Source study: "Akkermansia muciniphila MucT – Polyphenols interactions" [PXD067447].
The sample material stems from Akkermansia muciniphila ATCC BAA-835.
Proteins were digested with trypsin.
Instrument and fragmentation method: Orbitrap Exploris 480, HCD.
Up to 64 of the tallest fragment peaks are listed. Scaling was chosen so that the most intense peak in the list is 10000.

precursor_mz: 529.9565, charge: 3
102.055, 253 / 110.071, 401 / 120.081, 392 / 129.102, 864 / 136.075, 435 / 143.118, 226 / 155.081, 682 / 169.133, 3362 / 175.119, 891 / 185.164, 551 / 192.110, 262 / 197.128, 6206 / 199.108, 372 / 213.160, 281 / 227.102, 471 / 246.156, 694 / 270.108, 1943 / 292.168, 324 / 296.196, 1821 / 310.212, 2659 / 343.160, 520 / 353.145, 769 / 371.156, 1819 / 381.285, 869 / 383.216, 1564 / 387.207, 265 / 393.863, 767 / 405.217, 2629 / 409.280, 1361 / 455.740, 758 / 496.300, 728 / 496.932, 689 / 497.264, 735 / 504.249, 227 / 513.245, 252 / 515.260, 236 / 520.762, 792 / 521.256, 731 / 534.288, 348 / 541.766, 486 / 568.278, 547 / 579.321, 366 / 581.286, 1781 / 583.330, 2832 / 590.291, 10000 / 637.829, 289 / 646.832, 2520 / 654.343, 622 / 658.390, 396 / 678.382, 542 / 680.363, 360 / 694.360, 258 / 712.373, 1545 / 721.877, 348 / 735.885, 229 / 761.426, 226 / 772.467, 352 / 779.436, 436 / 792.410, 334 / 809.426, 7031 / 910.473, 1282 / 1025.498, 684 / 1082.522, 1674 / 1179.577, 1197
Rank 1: VPVLPGDTPESLHAR (prob. 99%)
Calculated monoisotopic mass: 1586.8417 Da
Precursor error: +3.8 ppm
Matched intensity: 87%
Bonds covered: 14 of 14
Source protein: Phosphoribosylglycinamide formyltransferase (purN, B2URM1)
Position in protein: 160-174
Species: Akkermansia muciniphila
Residues the ladder does not order: none
What each peak is: [(175.119, "y1+"), (246.156, "y2+"), (383.216, "y3+"), (192.110, "y3++"), (496.300, "y4+"), (583.330, "y5+"), (292.168, "y5++"), (712.373, "y6+"), (809.426, "y7+"), (405.217, "y7++"), (910.473, "y8+"), (455.740, "y8++"), (1025.498, "y9+"), (1082.522, "y10+"), (541.766, "y10++"), (1179.577, "y11+"), (590.291, "y11++"), (646.832, "y12++"), (496.932, "y14+++"), (197.128, "b2+"), (296.196, "b3+"), (409.280, "b4+"), (678.382, "b7+"), (779.436, "b8+"), (694.360, "y6-H2O+"), (504.249, "y9-H2O++"), (581.286, "y11-H2O++"), (637.829, "y12-H2O++"), (735.885, "y14-H2O++"), (761.426, "b8-H2O+"), (169.133, "a2+"), (381.285, "a4+"), (155.081, "PG internal"), (185.164, "VL-CO internal"), (199.108, "TP internal"), (213.160, "VL internal"), (227.102, "PE internal"), (270.108, "PGD internal"), (310.212, "PVL internal"), (371.156, "PGDT internal"), (102.055, "immonium E"), (110.071, "immonium H"), (497.264, "y14+++ M+1")]